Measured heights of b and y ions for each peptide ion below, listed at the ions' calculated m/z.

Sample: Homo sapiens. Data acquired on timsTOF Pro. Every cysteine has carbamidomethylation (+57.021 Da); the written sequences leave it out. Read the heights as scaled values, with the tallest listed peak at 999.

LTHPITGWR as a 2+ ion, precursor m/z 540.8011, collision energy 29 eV
352.198:456 b3
519.267:327 y4
632.352:190 y5
729.404:999 y6
866.463:723 y7

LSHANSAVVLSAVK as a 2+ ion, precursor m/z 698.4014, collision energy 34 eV
246.181:528 y2
317.218:605 y3
338.182:739 b3
404.250:528 y4
409.219:259 b4
517.334:346 y5
523.262:701 b5
610.294:471 b6
616.403:999 y6
681.331:317 b7
715.471:643 y7
780.400:538 b8
786.508:557 y8
873.540:230 y9
879.468:307 b9
987.583:221 y10
992.552:106 b10
1058.620:365 y11
1079.584:86 b11
1195.679:192 y12
1249.690:394 b13

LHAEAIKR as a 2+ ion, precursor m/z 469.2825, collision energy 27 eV
251.150:495 b2
303.214:462 y2
322.187:388 b3
416.298:503 y3
487.335:363 y4
522.267:74 b5
616.378:925 y5
687.415:999 y6
824.474:173 y7

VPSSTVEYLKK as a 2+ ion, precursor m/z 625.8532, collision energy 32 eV
275.208:509 y2
371.193:240 b4
388.292:130 y3
472.240:360 b5
551.355:360 y4
680.398:460 y5
700.351:320 b7
779.466:230 y6
863.415:500 b8
880.514:470 y7
967.546:300 y8
1054.578:999 y9
1104.594:320 b10
1151.631:260 y10

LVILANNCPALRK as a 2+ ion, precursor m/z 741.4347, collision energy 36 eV
303.214:743 y2
326.244:682 b3
416.298:463 y3
439.328:512 b4
510.365:268 b5
584.388:719 y5
858.461:999 y7
898.482:268 b8
972.504:621 y8
1043.542:987 y9
1066.571:280 b10
1156.625:536 y10
1269.710:658 y11

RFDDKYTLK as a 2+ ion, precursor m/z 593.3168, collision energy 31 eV
304.177:612 b2
361.245:540 y3
419.204:92 b3
524.308:428 y4
534.231:999 b4
652.403:306 y5
662.326:235 b5
767.430:245 y6
825.389:449 b6
926.437:489 b7
1029.525:377 y8
1039.521:336 b8

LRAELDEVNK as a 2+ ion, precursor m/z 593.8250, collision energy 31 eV
261.156:227 y2
360.224:350 y3
470.272:340 b4
489.267:216 y4
583.356:350 b5
604.294:443 y5
698.383:999 b6
827.426:896 b7
917.457:536 y8
926.494:412 b8
1040.537:546 b9

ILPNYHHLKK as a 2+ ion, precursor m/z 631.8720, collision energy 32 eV
275.208:659 y2
525.351:465 y4
662.410:125 y5
738.393:102 b6
939.516:568 y7
1036.569:999 y8

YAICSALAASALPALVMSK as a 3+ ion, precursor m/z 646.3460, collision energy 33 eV
235.108:693 b2
348.192:306 b3
365.185:663 y3
373.217:372 y7++
464.254:219 y4
508.222:204 b4
577.338:328 y5
595.254:139 b5
648.375:372 y6
666.292:350 b6
745.428:999 y7
779.376:160 b7
850.413:66 b8
858.512:292 y8
929.549:160 y9
1008.482:168 b10
1079.519:270 b11
1087.618:219 y11
1158.655:139 y12

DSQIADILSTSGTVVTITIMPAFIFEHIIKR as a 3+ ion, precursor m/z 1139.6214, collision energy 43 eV
444.209:724 b4
515.246:137 b5
630.273:350 b6
685.901:362 y11++
743.357:225 b7
856.441:575 b8
858.487:300 y14++
943.473:612 b9
1015.087:999 y17++
1115.145:537 y19++
1143.656:300 y20++
1188.574:250 b12
1237.696:412 y22++
1281.212:912 y23++
1337.754:450 y24++

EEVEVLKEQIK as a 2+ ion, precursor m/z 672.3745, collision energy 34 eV
259.092:638 b2
260.197:389 y2
358.161:902 b3
388.255:173 y3
487.203:590 b4
517.298:236 y4
586.272:333 b5
645.393:603 y5
699.356:569 b6
758.477:999 y6
857.545:631 y7
956.494:160 b8
986.588:402 y8
1084.552:333 b9
1085.656:250 y9
1197.636:139 b10

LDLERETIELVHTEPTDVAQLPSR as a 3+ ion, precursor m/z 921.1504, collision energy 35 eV
606.827:940 b10++
656.361:215 b11++
671.383:411 y6
725.868:372 y13++
775.415:353 b13++
839.936:940 b14++
996.500:999 b17++
1083.579:823 y10
1212.622:196 y11
1311.715:353 b11
1313.670:764 y12